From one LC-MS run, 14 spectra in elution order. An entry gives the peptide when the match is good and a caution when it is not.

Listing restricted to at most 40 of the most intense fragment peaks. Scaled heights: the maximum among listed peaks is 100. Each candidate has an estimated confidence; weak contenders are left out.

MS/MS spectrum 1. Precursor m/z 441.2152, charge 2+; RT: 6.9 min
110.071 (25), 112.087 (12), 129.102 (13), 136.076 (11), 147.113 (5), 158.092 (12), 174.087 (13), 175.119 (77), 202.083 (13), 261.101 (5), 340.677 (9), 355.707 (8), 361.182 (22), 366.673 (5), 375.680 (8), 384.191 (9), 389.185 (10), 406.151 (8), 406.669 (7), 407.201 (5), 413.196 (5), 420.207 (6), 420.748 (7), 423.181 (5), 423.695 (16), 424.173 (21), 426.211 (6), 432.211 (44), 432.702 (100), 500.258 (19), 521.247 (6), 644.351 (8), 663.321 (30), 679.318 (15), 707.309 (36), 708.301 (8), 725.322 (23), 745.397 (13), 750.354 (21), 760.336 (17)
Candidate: NSYRGER
ID confidence: secure
Monoisotopic mass: 880.4151 Da | Backbone bonds with an ion: 4 of 6
Annotation:
110.071 25 ?
112.087 12 Imm-R-NH3
129.102 13 ?
136.076 11 Imm-Y
147.113 5 ?
158.092 12 y1-NH3
174.087 13 a2
175.119 77 y1
202.083 13 b2
261.101 5 ?
340.677 9 y5++
355.707 8 ?
361.182 22 y3
366.673 5 ?
375.680 8 y6-NH3++
384.191 9 y6++
389.185 10 ?
406.151 8 ?
406.669 7 ?
407.201 5 SYR internal
413.196 5 ?
420.207 6 ?
420.748 7 ?
423.181 5 ?
423.695 16 ?
424.173 21 ?
426.211 6 ?
432.211 44 precursor-H2O++
432.702 100 precursor-NH3++
500.258 19 y4-NH3
521.247 6 b4
644.351 8 ?
663.321 30 y5-NH3
679.318 15 a6
707.309 36 b6
708.301 8 ?
725.322 23 ?
745.397 13 ?
750.354 21 y6-NH3
760.336 17 ?

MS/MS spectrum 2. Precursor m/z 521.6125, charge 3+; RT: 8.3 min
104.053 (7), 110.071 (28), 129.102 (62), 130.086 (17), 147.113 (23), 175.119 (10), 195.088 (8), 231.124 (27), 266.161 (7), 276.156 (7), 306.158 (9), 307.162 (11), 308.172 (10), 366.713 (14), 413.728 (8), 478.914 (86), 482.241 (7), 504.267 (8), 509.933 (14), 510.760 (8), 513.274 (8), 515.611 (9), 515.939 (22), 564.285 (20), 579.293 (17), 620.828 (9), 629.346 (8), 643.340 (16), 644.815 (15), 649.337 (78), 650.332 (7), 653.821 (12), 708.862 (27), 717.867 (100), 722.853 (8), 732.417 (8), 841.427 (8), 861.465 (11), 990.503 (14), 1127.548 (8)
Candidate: KHGLHEEVRQAMK
ID confidence: secure
Monoisotopic mass: 1561.8147 Da | Backbone bonds with an ion: 9 of 12
Annotation:
104.053 7 Imm-M
110.071 28 Imm-H
129.102 62 y1-H2O
130.086 17 y1-NH3
147.113 23 y1
175.119 10 ?
195.088 8 HG internal
231.124 27 ?
266.161 7 b2
276.156 7 ?
306.158 9 b3-NH3
307.162 11 ?
308.172 10 HGL internal
366.713 14 y6++
413.728 8 ?
478.914 86 y12+++
482.241 7 ?
504.267 8 ?
509.933 14 ?
510.760 8 ?
513.274 8 EVRQ internal
515.611 9 precursor-H2O+++
515.939 22 precursor-NH3+++
564.285 20 y9++
579.293 17 ?
620.828 9 y10++
629.346 8 ?
643.340 16 b11++
644.815 15 ?
649.337 78 y11++
650.332 7 ?
653.821 12 ?
708.862 27 b12++
717.867 100 y12++
722.853 8 ?
732.417 8 y6
841.427 8 ?
861.465 11 y7
990.503 14 y8
1127.548 8 ?

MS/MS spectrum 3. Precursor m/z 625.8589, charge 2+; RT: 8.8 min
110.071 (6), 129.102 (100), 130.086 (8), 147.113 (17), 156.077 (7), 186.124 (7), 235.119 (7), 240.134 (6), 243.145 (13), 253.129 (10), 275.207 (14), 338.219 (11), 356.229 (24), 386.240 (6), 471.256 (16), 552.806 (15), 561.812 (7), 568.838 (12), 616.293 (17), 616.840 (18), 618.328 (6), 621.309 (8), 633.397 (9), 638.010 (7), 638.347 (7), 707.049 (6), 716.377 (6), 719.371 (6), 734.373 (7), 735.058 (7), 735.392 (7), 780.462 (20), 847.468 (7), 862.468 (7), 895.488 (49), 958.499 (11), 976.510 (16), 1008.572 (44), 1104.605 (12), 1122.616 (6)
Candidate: GGKLDFTKEKK
ID confidence: secure
Monoisotopic mass: 1249.7030 Da | Backbone bonds with an ion: 9 of 10
Annotation:
110.071 6 ?
129.102 100 y1-H2O
130.086 8 y1-NH3
147.113 17 y1
156.077 7 ?
186.124 7 GK internal
235.119 7 ?
240.134 6 ?
243.145 13 b3
253.129 10 ?
275.207 14 y2
338.219 11 b4-H2O
356.229 24 b4
386.240 6 y3-H2O
471.256 16 b5
552.806 15 b10++
561.812 7 ?
568.838 12 y9++
616.293 17 ?
616.840 18 ?
618.328 6 b6
621.309 8 ?
633.397 9 y5
638.010 7 ?
638.347 7 ?
707.049 6 ?
716.377 6 ?
719.371 6 b7
734.373 7 ?
735.058 7 ?
735.392 7 ?
780.462 20 y6
847.468 7 b8
862.468 7 ?
895.488 49 y7
958.499 11 b9-H2O
976.510 16 b9
1008.572 44 y8
1104.605 12 b10
1122.616 6 ?

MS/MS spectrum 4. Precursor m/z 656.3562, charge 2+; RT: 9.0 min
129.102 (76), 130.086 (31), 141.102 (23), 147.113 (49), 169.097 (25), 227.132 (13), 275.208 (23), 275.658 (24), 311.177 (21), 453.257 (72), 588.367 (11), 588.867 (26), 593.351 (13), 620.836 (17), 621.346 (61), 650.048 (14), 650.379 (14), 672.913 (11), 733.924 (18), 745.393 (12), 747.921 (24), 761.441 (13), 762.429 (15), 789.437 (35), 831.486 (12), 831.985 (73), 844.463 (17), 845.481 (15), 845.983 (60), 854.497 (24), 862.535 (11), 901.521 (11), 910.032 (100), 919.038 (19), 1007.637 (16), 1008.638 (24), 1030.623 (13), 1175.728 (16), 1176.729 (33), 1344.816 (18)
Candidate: APAEVVNQEKAR
ID confidence: probable
Monoisotopic mass: 1310.6943 Da | Backbone bonds with an ion: 4 of 11
Annotation:
129.102 76 ?
130.086 31 ?
141.102 23 a2
147.113 49 ?
169.097 25 b2
227.132 13 ?
275.208 23 ?
275.658 24 ?
311.177 21 ?
453.257 72 ?
588.367 11 ?
588.867 26 ?
593.351 13 ?
620.836 17 y11++
621.346 61 ?
650.048 14 ?
650.379 14 ?
672.913 11 ?
733.924 18 ?
745.393 12 y6
747.921 24 ?
761.441 13 ?
762.429 15 ?
789.437 35 ?
831.486 12 ?
831.985 73 ?
844.463 17 y7
845.481 15 ?
845.983 60 ?
854.497 24 ?
862.535 11 ?
901.521 11 ?
910.032 100 ?
919.038 19 ?
1007.637 16 ?
1008.638 24 ?
1030.623 13 ?
1175.728 16 ?
1176.729 33 ?
1344.816 18 ?
Apparently also in the isolation window: RAPQPAPAPAPSRPVPVKK [z=3] - 147.113 -> y1 | 275.208 -> y2 | 453.257 -> b4 | 621.346 -> b6 | 789.437 -> b8 | 1007.637 -> y9 | 1175.728 -> y11

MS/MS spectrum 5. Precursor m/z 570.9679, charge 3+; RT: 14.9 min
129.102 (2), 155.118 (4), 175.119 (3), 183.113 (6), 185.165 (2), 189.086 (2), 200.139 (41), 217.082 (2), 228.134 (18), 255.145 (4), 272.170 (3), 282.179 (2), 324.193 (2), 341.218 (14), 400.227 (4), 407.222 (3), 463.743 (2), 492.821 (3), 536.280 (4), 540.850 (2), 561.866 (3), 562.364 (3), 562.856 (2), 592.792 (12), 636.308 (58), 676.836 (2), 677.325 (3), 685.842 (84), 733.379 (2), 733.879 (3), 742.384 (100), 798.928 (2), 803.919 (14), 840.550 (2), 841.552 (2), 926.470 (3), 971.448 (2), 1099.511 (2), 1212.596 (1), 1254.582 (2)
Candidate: NLLVSGANERQEQPR
ID confidence: secure
Monoisotopic mass: 1709.8809 Da | Backbone bonds with an ion: 9 of 14
Annotation:
129.102 2 ?
155.118 4 ?
175.119 3 y1
183.113 6 ?
185.165 2 ?
189.086 2 ?
200.139 41 a2
217.082 2 ?
228.134 18 b2
255.145 4 y2-NH3
272.170 3 y2
282.179 2 ?
324.193 2 b3-NH3
341.218 14 b3
400.227 4 y3
407.222 3 y6++
463.743 2 ?
492.821 3 ?
536.280 4 ?
540.850 2 ?
561.866 3 ?
562.364 3 ?
562.856 2 ?
592.792 12 y10++
636.308 58 y11++
676.836 2 y12-H2O++
677.325 3 y12-NH3++
685.842 84 y12++
733.379 2 y13-H2O++
733.879 3 ?
742.384 100 y13++
798.928 2 y14++
803.919 14 ?
840.550 2 ?
841.552 2 ?
926.470 3 ?
971.448 2 ?
1099.511 2 ?
1212.596 1 ?
1254.582 2 y11-NH3

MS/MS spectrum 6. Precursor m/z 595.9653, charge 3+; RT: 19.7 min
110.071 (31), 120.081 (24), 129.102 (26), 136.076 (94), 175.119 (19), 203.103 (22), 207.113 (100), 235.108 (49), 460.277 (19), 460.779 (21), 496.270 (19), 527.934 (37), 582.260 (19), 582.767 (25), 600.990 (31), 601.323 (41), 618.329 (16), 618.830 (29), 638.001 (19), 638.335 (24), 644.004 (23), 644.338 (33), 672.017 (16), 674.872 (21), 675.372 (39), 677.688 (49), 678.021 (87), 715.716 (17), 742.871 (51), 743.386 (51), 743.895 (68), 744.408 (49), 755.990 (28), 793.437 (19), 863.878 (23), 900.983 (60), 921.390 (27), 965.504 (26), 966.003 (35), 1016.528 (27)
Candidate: FGPPACMPRDPENVKK
ID confidence: uncertain
Annotation:
110.071 31 ?
120.081 24 Imm-F
129.102 26 y1-H2O
136.076 94 ?
175.119 19 ?
203.103 22 ?
207.113 100 ?
235.108 49 ?
460.277 19 ?
460.779 21 ?
496.270 19 ?
527.934 37 y14+++
582.260 19 ?
582.767 25 ?
600.990 31 ?
601.323 41 ?
618.329 16 ?
618.830 29 ?
638.001 19 ?
638.335 24 ?
644.004 23 ?
644.338 33 ?
672.017 16 ?
674.872 21 ?
675.372 39 ?
677.688 49 ?
678.021 87 ?
715.716 17 ?
742.871 51 y13++
743.386 51 ?
743.895 68 ?
744.408 49 ?
755.990 28 ?
793.437 19 ?
863.878 23 ?
900.983 60 ?
921.390 27 ?
965.504 26 ?
966.003 35 ?
1016.528 27 ?

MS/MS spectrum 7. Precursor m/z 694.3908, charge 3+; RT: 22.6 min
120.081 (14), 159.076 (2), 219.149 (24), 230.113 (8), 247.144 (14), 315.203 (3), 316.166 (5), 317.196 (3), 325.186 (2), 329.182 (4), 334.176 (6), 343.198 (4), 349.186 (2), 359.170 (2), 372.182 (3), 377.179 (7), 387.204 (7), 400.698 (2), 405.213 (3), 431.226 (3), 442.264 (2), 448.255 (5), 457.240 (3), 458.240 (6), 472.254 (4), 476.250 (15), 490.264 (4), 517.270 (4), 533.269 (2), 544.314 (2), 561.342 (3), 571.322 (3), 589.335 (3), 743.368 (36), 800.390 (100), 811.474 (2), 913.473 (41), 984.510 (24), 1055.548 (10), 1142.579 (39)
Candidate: LALVHDHIEIEPSPIRNK
ID confidence: uncertain
Annotation:
120.081 14 ?
159.076 2 ?
219.149 24 ?
230.113 8 ?
247.144 14 ?
315.203 3 ?
316.166 5 ?
317.196 3 ?
325.186 2 b6++
329.182 4 ?
334.176 6 ?
343.198 4 ?
349.186 2 ?
359.170 2 ?
372.182 3 ?
377.179 7 ?
387.204 7 ?
400.698 2 ?
405.213 3 ?
431.226 3 ?
442.264 2 ?
448.255 5 ?
457.240 3 ?
458.240 6 ?
472.254 4 ?
476.250 15 ?
490.264 4 ?
517.270 4 ?
533.269 2 ?
544.314 2 ?
561.342 3 ?
571.322 3 b10++
589.335 3 ?
743.368 36 ?
800.390 100 ?
811.474 2 y7
913.473 41 ?
984.510 24 ?
1055.548 10 ?
1142.579 39 ?
Apparently also in the isolation window: FVSAAIGPEAEAAR [z=2] - 247.144 -> b2 | 317.196 -> y3 | 334.176 -> b3 | 405.213 -> b4 | 476.250 -> b5 | 517.270 -> y5 | 589.335 -> b6 | 743.368 -> y7 | 800.390 -> y8 | 913.473 -> y9 | 984.510 -> y10 | 1055.548 -> y11 | 1142.579 -> y12

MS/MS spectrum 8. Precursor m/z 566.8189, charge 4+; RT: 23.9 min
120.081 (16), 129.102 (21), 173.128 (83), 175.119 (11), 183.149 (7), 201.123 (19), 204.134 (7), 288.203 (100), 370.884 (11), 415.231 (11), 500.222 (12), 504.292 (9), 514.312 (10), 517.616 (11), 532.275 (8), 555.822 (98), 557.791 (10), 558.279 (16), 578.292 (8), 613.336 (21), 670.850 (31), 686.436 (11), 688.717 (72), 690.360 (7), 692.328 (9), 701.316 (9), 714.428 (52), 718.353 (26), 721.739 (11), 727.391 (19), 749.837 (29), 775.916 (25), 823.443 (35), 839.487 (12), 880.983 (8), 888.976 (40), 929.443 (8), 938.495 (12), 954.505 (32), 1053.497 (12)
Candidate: TVFRPLPLDDPTQRKPDIR
ID confidence: secure
Monoisotopic mass: 2263.2437 Da | Backbone bonds with an ion: 10 of 18
Annotation:
120.081 16 Imm-F
129.102 21 ?
173.128 83 a2
175.119 11 y1
183.149 7 ?
201.123 19 b2
204.134 7 ?
288.203 100 y2
370.884 11 y9+++
415.231 11 ?
500.222 12 ?
504.292 9 b4
514.312 10 FRPL internal
517.616 11 y13+++
532.275 8 ?
555.822 98 y9++
557.791 10 ?
558.279 16 ?
578.292 8 ?
613.336 21 y10++
670.850 31 y11++
686.436 11 a6
688.717 72 y17+++
690.360 7 ?
692.328 9 ?
701.316 9 ?
714.428 52 b6
718.353 26 ?
721.739 11 y18+++
727.391 19 y12++
749.837 29 ?
775.916 25 y13++
823.443 35 ?
839.487 12 ?
880.983 8 y15++
888.976 40 ?
929.443 8 ?
938.495 12 ?
954.505 32 ?
1053.497 12 ?

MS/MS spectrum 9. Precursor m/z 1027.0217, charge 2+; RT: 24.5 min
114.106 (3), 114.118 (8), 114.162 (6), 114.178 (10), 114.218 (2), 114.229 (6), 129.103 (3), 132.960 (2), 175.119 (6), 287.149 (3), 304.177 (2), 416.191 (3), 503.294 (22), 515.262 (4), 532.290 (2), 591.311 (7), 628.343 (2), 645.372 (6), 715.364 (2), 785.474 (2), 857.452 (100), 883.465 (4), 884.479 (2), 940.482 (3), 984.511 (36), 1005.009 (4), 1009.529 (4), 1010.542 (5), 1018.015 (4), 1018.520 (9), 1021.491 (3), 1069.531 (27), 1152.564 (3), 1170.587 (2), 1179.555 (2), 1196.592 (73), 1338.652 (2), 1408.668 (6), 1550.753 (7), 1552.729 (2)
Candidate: FREVLPDPDTPAPDQVTR
ID confidence: secure
Monoisotopic mass: 2052.0276 Da | Backbone bonds with an ion: 8 of 17
Annotation:
114.106 3 ?
114.118 8 ?
114.162 6 ?
114.178 10 ?
114.218 2 ?
114.229 6 ?
129.103 3 ?
132.960 2 ?
175.119 6 y1
287.149 3 b2-NH3
304.177 2 b2
416.191 3 b3-NH3
503.294 22 y4
515.262 4 b4-NH3
532.290 2 b4
591.311 7 ?
628.343 2 b5-NH3
645.372 6 b5
715.364 2 ?
785.474 2 ?
857.452 100 b7
883.465 4 y8
884.479 2 ?
940.482 3 ?
984.511 36 y9
1005.009 4 ?
1009.529 4 ?
1010.542 5 ?
1018.015 4 precursor-H2O++
1018.520 9 ?
1021.491 3 ?
1069.531 27 b9
1152.564 3 b10-H2O
1170.587 2 b10
1179.555 2 y11-NH3
1196.592 73 y11
1338.652 2 ?
1408.668 6 y13
1550.753 7 b14
1552.729 2 ?

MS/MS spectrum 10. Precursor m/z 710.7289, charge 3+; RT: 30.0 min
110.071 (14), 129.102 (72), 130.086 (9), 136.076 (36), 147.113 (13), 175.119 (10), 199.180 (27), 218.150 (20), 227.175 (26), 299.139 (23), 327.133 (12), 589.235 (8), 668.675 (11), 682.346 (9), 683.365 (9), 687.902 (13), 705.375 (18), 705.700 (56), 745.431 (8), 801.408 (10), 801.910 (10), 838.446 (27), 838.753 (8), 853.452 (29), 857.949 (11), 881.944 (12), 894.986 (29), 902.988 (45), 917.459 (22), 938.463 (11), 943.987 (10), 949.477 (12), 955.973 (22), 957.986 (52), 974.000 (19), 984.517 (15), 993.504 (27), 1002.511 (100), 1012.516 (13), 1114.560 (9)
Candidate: GGVKLSLLGTLDRTSTPMGAR
ID confidence: uncertain
Annotation:
110.071 14 ?
129.102 72 ?
130.086 9 ?
136.076 36 ?
147.113 13 ?
175.119 10 y1
199.180 27 ?
218.150 20 ?
227.175 26 ?
299.139 23 ?
327.133 12 ?
589.235 8 ?
668.675 11 ?
682.346 9 ?
683.365 9 ?
687.902 13 ?
705.375 18 ?
705.700 56 ?
745.431 8 ?
801.408 10 ?
801.910 10 ?
838.446 27 y16++
838.753 8 ?
853.452 29 ?
857.949 11 ?
881.944 12 ?
894.986 29 y17++
902.988 45 ?
917.459 22 ?
938.463 11 ?
943.987 10 ?
949.477 12 ?
955.973 22 ?
957.986 52 ?
974.000 19 ?
984.517 15 ?
993.504 27 ?
1002.511 100 ?
1012.516 13 ?
1114.560 9 ?

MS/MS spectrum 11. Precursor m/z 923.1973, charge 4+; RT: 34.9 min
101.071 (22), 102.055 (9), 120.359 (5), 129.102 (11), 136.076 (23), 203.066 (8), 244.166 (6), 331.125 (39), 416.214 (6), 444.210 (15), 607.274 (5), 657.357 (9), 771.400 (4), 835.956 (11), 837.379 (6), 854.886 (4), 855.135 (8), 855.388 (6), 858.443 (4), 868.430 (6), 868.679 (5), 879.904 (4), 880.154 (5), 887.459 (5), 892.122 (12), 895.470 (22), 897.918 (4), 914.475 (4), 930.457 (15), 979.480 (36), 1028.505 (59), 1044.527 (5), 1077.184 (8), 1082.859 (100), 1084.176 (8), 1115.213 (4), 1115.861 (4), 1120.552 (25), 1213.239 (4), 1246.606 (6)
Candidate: SDQIYFFDTTLRDGEQCPGASMNLREKLEVAR
ID confidence: probable
Monoisotopic mass: 3688.7614 Da | Backbone bonds with an ion: 12 of 31
Annotation:
101.071 22 Imm-Q
102.055 9 Imm-E
120.359 5 ?
129.102 11 ?
136.076 23 Imm-Y
203.066 8 b2
244.166 6 ?
331.125 39 b3
416.214 6 a4
444.210 15 b4
607.274 5 b5
657.357 9 ?
771.400 4 ?
835.956 11 y15++
837.379 6 ?
854.886 4 ?
855.135 8 ?
855.388 6 ?
858.443 4 y23+++
868.430 6 ?
868.679 5 ?
879.904 4 ?
880.154 5 ?
887.459 5 y16++
892.122 12 y24+++
895.470 22 ?
897.918 4 ?
914.475 4 ?
930.457 15 y25+++
979.480 36 y26+++
1028.505 59 y27+++
1044.527 5 y19++
1077.184 8 ?
1082.859 100 y28+++
1084.176 8 ?
1115.213 4 ?
1115.861 4 b29+++
1120.552 25 y29+++
1213.239 4 ?
1246.606 6 ?

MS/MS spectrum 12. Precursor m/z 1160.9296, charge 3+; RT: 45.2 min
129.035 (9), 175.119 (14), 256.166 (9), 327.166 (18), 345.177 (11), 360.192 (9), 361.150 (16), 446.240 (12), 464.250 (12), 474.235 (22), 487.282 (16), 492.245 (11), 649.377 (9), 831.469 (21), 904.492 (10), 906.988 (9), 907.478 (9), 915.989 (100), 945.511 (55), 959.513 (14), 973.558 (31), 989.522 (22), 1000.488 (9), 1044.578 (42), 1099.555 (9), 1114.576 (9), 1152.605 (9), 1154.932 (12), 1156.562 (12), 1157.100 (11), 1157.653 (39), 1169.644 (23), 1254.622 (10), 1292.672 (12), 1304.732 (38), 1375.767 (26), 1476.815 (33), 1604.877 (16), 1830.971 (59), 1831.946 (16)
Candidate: FIREHLYPIPGLLEEMGFSYDPQVGAFKAR
ID confidence: uncertain
Annotation:
129.035 9 ?
175.119 14 y1
256.166 9 ?
327.166 18 ?
345.177 11 ?
360.192 9 ?
361.150 16 ?
446.240 12 ?
464.250 12 ?
474.235 22 ?
487.282 16 y9++
492.245 11 ?
649.377 9 y6
831.469 21 ?
904.492 10 b15++
906.988 9 ?
907.478 9 ?
915.989 100 ?
945.511 55 ?
959.513 14 b7
973.558 31 y9
989.522 22 b17-H2O++
1000.488 9 ?
1044.578 42 ?
1099.555 9 ?
1114.576 9 ?
1152.605 9 ?
1154.932 12 precursor-H2O+++
1156.562 12 y21++
1157.100 11 ?
1157.653 39 ?
1169.644 23 b9
1254.622 10 b21++
1292.672 12 ?
1304.732 38 ?
1375.767 26 ?
1476.815 33 ?
1604.877 16 ?
1830.971 59 ?
1831.946 16 ?
Apparently also in the isolation window: SGISFPEGATAFLVNGNSSLVVR [z=2] - 345.177 -> b4 | 492.245 -> b5 | 831.469 -> y8 | 945.511 -> y9 | 1044.578 -> y10 | 1304.732 -> y12 | 1375.767 -> y13 | 1476.815 -> y14 | 1604.877 -> y16 | 1830.971 -> y18

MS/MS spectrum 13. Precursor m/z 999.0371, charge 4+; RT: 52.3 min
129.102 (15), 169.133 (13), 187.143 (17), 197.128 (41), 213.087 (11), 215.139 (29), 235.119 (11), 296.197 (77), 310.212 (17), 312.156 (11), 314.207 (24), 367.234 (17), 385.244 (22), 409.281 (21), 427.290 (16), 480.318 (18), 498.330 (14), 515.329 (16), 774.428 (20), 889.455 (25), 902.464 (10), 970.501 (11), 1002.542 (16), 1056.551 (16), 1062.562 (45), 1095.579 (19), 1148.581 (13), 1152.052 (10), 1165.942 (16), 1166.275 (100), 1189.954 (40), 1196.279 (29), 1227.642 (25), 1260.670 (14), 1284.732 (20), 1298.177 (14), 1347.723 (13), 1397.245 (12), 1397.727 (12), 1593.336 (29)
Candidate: LTVLAPDVPHSAVVSVLAEGVHHYDLGTLLDQMGIAVR
ID confidence: uncertain
Annotation:
129.102 15 ?
169.133 13 ?
187.143 17 a2
197.128 41 b2-H2O
213.087 11 ?
215.139 29 b2
235.119 11 ?
296.197 77 b3-H2O
310.212 17 ?
312.156 11 PDV internal
314.207 24 b3
367.234 17 ?
385.244 22 TVLA internal
409.281 21 b4-H2O
427.290 16 b4
480.318 18 b5-H2O
498.330 14 b5
515.329 16 y5
774.428 20 y7
889.455 25 y8
902.464 10 ?
970.501 11 ?
1002.542 16 y9
1056.551 16 ?
1062.562 45 ?
1095.579 19 ?
1148.581 13 ?
1152.052 10 ?
1165.942 16 y33+++
1166.275 100 ?
1189.954 40 ?
1196.279 29 ?
1227.642 25 ?
1260.670 14 ?
1284.732 20 ?
1298.177 14 ?
1347.723 13 ?
1397.245 12 ?
1397.727 12 ?
1593.336 29 ?

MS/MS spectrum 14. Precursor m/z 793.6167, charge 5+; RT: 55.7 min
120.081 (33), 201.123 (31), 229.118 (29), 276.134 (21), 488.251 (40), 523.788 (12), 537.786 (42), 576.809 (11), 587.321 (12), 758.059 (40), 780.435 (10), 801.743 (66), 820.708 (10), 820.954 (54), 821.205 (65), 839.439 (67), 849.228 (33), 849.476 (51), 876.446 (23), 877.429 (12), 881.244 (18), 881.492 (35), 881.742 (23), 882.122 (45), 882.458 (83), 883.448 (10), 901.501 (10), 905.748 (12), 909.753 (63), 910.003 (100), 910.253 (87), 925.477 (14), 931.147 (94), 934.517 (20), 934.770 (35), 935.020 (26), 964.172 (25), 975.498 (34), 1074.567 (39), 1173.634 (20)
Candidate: VPYKGMLADVVFQLMGGLRSGMGYLGAHNLEELRNK
ID confidence: probable
Monoisotopic mass: 3963.0321 Da | Backbone bonds with an ion: 9 of 35
Annotation:
120.081 33 Imm-F
201.123 31 ?
229.118 29 ?
276.134 21 ?
488.251 40 b9++
523.788 12 ?
537.786 42 b10++
576.809 11 y9++
587.321 12 b11++
758.059 40 y21+++
780.435 10 ?
801.743 66 y22+++
820.708 10 ?
820.954 54 ?
821.205 65 ?
839.439 67 y23+++
849.228 33 ?
849.476 51 ?
876.446 23 ?
877.429 12 ?
881.244 18 ?
881.492 35 ?
881.742 23 ?
882.122 45 y24+++
882.458 83 y24+++ isotope
883.448 10 ?
901.501 10 y7
905.748 12 ?
909.753 63 ?
910.003 100 ?
910.253 87 ?
925.477 14 ?
931.147 94 y25+++
934.517 20 ?
934.770 35 ?
935.020 26 ?
964.172 25 y26+++
975.498 34 b9
1074.567 39 b10
1173.634 20 b11

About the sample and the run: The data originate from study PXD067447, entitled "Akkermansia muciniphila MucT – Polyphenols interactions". The sample was taken from Akkermansia muciniphila ATCC BAA-835. Recorded for this sample: strain: MucT (ATCC BAA-835); material: cells; medium: basal medium; treatment: vehicle control; time: 21 h. Proteins were cut into peptides with trypsin. Fragmentation was carried out by HCD, with Orbitrap Exploris 480 as the instrument.